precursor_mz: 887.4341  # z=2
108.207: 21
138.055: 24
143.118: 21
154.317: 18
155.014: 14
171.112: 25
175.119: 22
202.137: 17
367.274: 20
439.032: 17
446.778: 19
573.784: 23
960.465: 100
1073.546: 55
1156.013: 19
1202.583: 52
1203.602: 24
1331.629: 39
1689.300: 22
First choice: VAGSQEEIEADEELVR (probable)
PTMs: none
Theoretical neutral mass: 1772.8428 Da
Backbone bonds with an ion: 6 of 15
Protein's organism: Physcomitrium patens
Neutral mass: 1772.854 Da
Annotation: y1 at 175.12, y8 at 960.47, y9 at 1073.55, y10 at 1202.58, y11 at 1331.63, b2 at 171.11, a2 at 143.12

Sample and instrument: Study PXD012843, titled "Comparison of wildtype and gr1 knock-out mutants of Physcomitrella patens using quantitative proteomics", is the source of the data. Sample: Physcomitrium patens. Recorded for this sample: material: protonema; treatment: high light; time: 1 h; mixed genotypes: wild type background (plastid roGFP2 sensor line) and gr1 knockout. The digest was prepared with trypsin. Spectra were acquired by HCD fragmentation; the instrument was Q Exactive.